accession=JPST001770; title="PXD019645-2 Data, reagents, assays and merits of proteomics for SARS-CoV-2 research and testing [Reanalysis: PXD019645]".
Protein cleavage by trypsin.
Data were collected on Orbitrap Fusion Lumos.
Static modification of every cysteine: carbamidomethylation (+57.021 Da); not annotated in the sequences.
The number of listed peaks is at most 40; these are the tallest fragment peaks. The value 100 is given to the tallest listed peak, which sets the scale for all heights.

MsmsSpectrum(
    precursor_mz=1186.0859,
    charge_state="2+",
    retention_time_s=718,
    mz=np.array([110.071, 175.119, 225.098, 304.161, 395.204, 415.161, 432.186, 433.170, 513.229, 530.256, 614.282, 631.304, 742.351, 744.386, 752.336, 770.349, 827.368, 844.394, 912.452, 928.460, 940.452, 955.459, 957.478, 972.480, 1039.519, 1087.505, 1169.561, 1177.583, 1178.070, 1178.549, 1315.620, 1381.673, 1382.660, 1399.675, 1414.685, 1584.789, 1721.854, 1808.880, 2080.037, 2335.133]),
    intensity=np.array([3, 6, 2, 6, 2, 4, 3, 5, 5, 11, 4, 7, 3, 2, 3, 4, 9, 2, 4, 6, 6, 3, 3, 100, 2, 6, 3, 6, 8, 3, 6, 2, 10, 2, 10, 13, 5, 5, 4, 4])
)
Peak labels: imm(H) 110.071 | y1 175.119 | internal SH 225.098 | y2 304.161 | internal ISHG 395.204 | b4-H2O 432.186 | b4-NH3 433.170 | y4-NH3 513.229 | y4 530.256 | y5-NH3 614.282 | y5 631.304 | y6 744.386 | b7-NH3 770.349 | b8-NH3 827.368 | b8 844.394 | b17-H2O^2+ 912.452 | b9-NH3 940.452 | y8-NH3 955.459 | b9 957.478 | y8 972.480 | b10-NH3 1039.519 | y9 1087.505 | y11 1315.620 | b13-H2O 1381.673 | b13-NH3 1382.660 | b13 1399.675 | y12 1414.685 | y14 1584.789 | y15 1721.854 | y16 1808.880 | y19 2080.037
Peptide: QYGTISHGIVEVDPMLTPEER
Estimated probability: 99%
Modified residues: none
Monoisotopic mass: 2370.1526 Da
Explained intensity: 86%
Bonds covered: 14 of 20
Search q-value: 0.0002
Residues the ladder does not order: Q1-Y2, G3-I5, E11-V12, P14-M15, P18-E19